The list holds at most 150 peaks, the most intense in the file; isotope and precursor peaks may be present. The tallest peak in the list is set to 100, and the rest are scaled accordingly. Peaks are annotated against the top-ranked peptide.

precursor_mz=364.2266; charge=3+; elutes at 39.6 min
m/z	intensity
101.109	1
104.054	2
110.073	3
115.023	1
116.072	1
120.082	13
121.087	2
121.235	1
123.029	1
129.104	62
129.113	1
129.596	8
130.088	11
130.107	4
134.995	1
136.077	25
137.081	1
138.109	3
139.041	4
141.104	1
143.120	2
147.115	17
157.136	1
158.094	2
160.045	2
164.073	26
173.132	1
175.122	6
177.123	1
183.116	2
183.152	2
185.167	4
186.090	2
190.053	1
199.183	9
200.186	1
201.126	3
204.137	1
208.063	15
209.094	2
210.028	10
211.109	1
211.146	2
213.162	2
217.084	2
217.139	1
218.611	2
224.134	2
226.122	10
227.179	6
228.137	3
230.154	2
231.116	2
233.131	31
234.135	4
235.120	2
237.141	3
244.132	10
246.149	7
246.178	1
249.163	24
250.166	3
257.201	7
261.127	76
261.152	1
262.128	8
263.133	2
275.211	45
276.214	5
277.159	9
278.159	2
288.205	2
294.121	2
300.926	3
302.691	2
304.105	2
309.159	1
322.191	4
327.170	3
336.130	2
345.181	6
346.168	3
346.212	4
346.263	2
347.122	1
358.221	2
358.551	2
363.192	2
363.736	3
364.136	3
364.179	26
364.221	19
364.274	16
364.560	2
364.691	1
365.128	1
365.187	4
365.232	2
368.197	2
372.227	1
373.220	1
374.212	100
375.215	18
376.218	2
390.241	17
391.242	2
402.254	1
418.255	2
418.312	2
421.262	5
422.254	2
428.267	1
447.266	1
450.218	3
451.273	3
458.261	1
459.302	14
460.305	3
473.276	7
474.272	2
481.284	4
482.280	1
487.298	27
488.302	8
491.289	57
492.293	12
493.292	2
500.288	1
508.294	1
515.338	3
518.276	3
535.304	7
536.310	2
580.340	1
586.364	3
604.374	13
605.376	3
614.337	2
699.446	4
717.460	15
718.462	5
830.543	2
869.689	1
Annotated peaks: 147.115 is y1 | 275.211 is y2 | 138.109 is y2++ | 390.241 is y3 | 491.289 is y4 | 246.149 is y4++ | 604.374 is y5 | 302.691 is y5++ | 717.460 is y6 | 830.543 is y7 | 261.127 is b2 | 374.212 is b3 | 487.298 is b4 | 129.104 is y1-H2O | 130.088 is y1-NH3 | 257.201 is y2-H2O | 129.596 is y2-NH3++ | 372.227 is y3-H2O | 473.276 is y4-H2O | 237.141 is y4-H2O++ | 586.364 is y5-H2O | 699.446 is y6-H2O | 233.131 is a2 | 459.302 is a4 | 358.221 is precursor-H2O+++ | 358.551 is precursor-NH3+++ | 199.183 is int. IL-CO | 217.084 is int. TD | 227.179 is int. IL | 244.132 is int. DK | 249.163 is int. YI-CO | 277.159 is int. YI | 327.170 is int. TDK-H2O | 345.181 is int. TDK | 101.109 is immonium K | 136.077 is immonium Y | 137.081 is immonium Y M+1 | 200.186 is int. IL-CO M+1 | 234.135 is a2 M+1 | 250.166 is int. YI-CO M+1 | 262.128 is b2 M+1 | 263.133 is b2 M+2 | 276.214 is y2 M+1 | 278.159 is int. YI M+1 | 375.215 is b3 M+1 | 376.218 is b3 M+2 | 391.242 is y3 M+1 | 460.305 is a4 M+1 | 488.302 is b4 M+1 | 492.293 is y4 M+1 | 493.292 is y4 M+2 | 605.376 is y5 M+1 | 718.462 is y6 M+1
Sequences that fit:
1. PYILITDKK (confidence 0.99)
Modified residues: none
Formula: C52H87N11O14
Theoretical neutral mass: 1089.6434 Da
Precursor error: +13.3 ppm
Intensity explained: 70%
Bond coverage: 7 of 8
Neutral mass: 1089.658 Da
Cleavage: one end was not made by the enzyme

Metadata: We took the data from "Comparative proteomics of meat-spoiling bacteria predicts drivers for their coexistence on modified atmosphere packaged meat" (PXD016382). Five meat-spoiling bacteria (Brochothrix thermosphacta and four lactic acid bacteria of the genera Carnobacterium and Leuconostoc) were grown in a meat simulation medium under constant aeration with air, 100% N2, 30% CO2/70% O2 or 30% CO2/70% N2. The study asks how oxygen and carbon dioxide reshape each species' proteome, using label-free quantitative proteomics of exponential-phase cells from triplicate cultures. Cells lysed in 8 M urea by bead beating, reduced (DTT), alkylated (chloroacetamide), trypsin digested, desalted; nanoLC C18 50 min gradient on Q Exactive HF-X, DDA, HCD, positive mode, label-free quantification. Sample conditions: material: bacterial cells; medium: meat simulation medium; time: exponential growth phase. The peptides result from digestion with trypsin. Acquisition: HCD on Q Exactive HF-X.